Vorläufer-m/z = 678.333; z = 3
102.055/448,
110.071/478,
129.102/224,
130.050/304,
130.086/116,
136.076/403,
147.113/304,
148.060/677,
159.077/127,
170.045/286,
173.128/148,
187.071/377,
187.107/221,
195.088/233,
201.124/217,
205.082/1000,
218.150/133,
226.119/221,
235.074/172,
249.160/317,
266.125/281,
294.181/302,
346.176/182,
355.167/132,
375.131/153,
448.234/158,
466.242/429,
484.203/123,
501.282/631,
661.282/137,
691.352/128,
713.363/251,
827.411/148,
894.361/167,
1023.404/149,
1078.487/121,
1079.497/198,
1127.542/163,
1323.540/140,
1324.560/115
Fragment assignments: y1 +K (147.11), y2 +A (218.15), y4 +PW (501.28), y6 +PD (713.36), y7 +N (827.41), y10 +GGK(+58.01) (1127.54), b2 +HQ (266.13), b4 +TV (466.24), b6 +PQ (691.35), b6^2 (346.18), y1-H2O (129.10), y1-NH3 (130.09), y2-NH3 (201.12), b4-H2O (448.23), imm H (110.07)
Match: HQTVPQNTGGK(+58.01)NPDPWAK 60%
Observed mass: 2031.977 Da

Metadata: Organism of origin: Homo sapiens. The proteins underwent trypsin digestion. Fragmentation type: HCD.